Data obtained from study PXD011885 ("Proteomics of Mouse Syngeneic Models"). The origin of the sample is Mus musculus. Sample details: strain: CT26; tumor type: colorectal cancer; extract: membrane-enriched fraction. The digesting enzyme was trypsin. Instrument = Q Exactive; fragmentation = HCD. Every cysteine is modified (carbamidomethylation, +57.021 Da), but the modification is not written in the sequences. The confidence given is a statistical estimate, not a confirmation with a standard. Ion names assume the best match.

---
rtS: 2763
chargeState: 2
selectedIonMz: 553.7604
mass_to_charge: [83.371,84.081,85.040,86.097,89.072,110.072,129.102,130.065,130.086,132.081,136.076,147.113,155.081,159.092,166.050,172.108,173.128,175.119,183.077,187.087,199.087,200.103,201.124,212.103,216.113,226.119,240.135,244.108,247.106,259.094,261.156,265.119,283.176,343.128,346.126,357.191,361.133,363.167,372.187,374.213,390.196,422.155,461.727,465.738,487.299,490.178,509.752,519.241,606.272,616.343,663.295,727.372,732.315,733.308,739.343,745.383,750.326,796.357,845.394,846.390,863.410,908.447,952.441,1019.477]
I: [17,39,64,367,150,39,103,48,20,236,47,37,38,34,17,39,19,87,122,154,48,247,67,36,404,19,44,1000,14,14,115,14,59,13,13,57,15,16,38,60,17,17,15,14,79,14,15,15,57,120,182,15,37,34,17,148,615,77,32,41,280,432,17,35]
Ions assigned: y1 +K = 147.113; y2 +N = 261.156; y3 +E = 390.196; y4 +E = 519.241; y5 +S = 606.272; y6 +G = 663.295; y7 +S = 750.326; y8 +I = 863.410; b2 +GW = 244.108; b3 +I = 357.191; y1-H2O = 129.102; y1-NH3 = 130.086; y3-H2O = 372.187; y7-H2O = 732.315; y8-H2O = 845.394; y8-NH3 = 846.390; a2 = 216.113; int. IS-CO = 173.128; int. IS = 201.124; int. EE = 259.094; int. SEE = 346.126; int. SGSE = 361.133; K-NH3 immonium = 84.081; L/I immonium = 86.097; W immonium = 159.092
Top hit: GWISGSEENK
Estimated probability: 0.99
Could also be: none close
Modified residues: none; Theoretical neutral mass: 1105.5040 Da; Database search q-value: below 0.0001; Residues the ladder does not order: G1-W2
Probably co-isolated: AQYEEIAQR (2+, m/z 554.28): y1 = 175.119; b2 = 200.103; b3 = 363.167; y3 = 374.213; y4 = 487.299; y5 = 616.343; y6 = 745.383; y7 = 908.447